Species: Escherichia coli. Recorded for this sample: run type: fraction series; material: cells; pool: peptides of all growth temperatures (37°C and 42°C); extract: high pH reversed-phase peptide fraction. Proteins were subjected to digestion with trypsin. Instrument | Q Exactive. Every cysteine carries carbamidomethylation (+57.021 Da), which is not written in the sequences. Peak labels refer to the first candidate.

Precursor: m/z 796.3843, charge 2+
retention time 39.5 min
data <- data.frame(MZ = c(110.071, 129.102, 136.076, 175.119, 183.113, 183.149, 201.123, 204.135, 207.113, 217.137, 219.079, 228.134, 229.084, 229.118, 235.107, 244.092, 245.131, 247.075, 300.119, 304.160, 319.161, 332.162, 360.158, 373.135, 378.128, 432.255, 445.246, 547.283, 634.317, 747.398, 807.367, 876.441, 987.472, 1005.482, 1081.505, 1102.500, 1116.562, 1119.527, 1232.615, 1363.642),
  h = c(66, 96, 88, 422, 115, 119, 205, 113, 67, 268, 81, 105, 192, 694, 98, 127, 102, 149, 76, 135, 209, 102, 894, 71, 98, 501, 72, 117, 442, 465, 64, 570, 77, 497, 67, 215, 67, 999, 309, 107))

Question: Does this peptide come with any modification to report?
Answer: No, none.

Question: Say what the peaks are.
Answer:
y1	175.119
y2	304.160
y3	432.255
y4	547.283
y5	634.317
y6	747.398
y7	876.441
y8	1005.482
y9	1119.527
y10	1232.615
y11	1363.642
b2	229.118
b3	360.158
y8-H2O	987.472
y9-NH3	1102.500
a2	201.123
a3	332.162
int. ML-CO	217.137
int. DM-CO	219.079
int. LN	228.134
int. NE	244.092
int. ML	245.131
int. DM	247.075
int. NEE	373.135

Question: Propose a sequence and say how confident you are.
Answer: LDMLNEELSDKER [0.99]